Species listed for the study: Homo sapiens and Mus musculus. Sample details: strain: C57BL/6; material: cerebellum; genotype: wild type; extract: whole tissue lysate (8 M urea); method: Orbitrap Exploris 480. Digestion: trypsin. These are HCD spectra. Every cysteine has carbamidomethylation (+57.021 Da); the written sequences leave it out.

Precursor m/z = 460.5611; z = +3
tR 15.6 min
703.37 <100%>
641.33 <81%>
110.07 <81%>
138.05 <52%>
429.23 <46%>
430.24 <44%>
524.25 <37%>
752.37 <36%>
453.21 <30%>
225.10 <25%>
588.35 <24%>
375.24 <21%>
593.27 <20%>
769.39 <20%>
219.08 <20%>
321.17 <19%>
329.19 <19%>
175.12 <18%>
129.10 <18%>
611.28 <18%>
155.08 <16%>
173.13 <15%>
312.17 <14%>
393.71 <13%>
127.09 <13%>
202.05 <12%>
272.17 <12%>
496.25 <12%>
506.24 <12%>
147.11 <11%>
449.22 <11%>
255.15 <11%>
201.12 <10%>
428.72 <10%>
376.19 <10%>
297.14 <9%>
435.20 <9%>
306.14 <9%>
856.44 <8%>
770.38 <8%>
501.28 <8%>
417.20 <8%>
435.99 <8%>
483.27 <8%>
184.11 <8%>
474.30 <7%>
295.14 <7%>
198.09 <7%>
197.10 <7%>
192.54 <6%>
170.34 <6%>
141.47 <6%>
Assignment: HSLDASQGT[Dehydrated]ATGPR (prob. 85%)
Modified residues: dehydration on T9; Elemental formula: C56H90N20O21; Precursor mass error: +1.8 ppm; Bonds covered: 10 of 13; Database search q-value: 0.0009
Interpreted peaks:
110.07  imm(H)
127.09  internal-T[Dehydrated]A-CO
155.08  internal-T[Dehydrated]A
173.13  internal-SL-CO
175.12  y1+
197.10  a2+
201.12  internal-SL
225.10  b2+
255.15  y2-NH3+
272.17  y2+
297.14  b6-H2O++
306.14  b6++
312.17  y3-NH3+
321.17  y7++
329.19  y3+
376.19  y8-H2O++
428.72  y9++
430.24  y4+
435.20  b4-H2O+
453.21  b4+
483.27  y5-H2O+
496.25  a5+
501.28  y5+
506.24  b5-H2O+
524.25  b5+
593.27  b6-H2O+
611.28  b6+
641.33  y7+
752.37  y8-NH3+
769.39  y8+
856.44  y9+